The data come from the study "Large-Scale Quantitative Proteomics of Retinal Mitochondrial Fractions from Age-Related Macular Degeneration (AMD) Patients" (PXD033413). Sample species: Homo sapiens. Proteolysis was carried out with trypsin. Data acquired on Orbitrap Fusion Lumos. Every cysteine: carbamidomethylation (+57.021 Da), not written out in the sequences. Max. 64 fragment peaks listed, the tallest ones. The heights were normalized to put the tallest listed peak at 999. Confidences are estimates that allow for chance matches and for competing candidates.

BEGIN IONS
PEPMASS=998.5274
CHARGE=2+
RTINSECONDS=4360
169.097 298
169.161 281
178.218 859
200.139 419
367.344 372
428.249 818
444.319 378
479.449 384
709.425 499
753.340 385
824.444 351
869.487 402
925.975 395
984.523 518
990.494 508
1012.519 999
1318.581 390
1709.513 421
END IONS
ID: AKLDSLQDIGMDHQALLK, 0.90
Molecular formula: C86H146N24O28S | Mass error: -2.8 ppm | Bonds covered: 5 of 17 | Organism: Homo sapiens | Neutral mass: 1995.040 Da
Assignments: {"b2": 200.139, "b4": 428.249, "y4": 444.319, "y6": 709.425, "b9": 984.523, "y9": 1012.519}